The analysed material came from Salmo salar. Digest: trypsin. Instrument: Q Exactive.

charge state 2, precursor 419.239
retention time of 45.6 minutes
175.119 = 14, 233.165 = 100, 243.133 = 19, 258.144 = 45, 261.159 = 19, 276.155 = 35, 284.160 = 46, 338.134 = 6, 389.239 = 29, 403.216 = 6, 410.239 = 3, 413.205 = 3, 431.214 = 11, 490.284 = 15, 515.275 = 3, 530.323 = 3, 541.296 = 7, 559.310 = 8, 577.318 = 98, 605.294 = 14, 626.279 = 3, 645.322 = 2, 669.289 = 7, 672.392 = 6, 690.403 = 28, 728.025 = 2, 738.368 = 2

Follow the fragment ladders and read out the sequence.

At charge 2+, a precursor m/z of 419.239 gives a neutral mass of 836.463 Da.

y fragments, read from the C-terminus, starting with one water and one proton (19.018):
y2 276.155: +257.137 = possibly E + K, or R + T (order not shown)
y3 389.239: +113.084 = L/I
y4 490.284: +101.045 = T
y5 577.318: +87.034 = S
y6 690.403: +113.085 = L/I
Remainder from the last y ion to MH+: 147.07 = F

The steps fix FLSTL<gap 257.137>, where a mass stands for residues that they leave open. L stands for leucine or isoleucine, which have the same mass.

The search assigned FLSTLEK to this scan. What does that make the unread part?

The gap of 257.137 is EK, calculated 257.138.
Calculated mass 836.464 Da; observed 836.463 Da.

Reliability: 99%
Matched peaks: a2 = 233.165, int(LE) = 243.133, y2-H2O = 258.144, b2 = 261.159, y2 = 276.155, y3 = 389.239, int(STLE) = 431.214, y4 = 490.284, y5-H2O = 559.310, y5 = 577.318, y6-H2O = 672.392, y6 = 690.403